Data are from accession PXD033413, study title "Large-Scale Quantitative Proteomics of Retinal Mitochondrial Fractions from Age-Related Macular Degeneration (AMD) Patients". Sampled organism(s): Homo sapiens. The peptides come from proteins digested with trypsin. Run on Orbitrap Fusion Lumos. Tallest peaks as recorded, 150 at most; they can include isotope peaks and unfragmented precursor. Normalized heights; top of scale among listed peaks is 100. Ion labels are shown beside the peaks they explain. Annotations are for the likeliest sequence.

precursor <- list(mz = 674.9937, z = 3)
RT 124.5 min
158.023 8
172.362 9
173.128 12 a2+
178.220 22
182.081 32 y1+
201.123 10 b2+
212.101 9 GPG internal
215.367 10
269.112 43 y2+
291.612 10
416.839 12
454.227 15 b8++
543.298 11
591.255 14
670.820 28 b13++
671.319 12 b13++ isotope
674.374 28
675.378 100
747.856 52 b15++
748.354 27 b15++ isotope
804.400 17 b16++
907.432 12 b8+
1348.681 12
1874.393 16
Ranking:
- SLLHGDFHAFSAGPGLFSY, probability 0.90
Modifications: none
Error: -2.1 ppm
Matched intensity: 52%
Cleavages seen: 7 of 18
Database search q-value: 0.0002
Taxon: Homo sapiens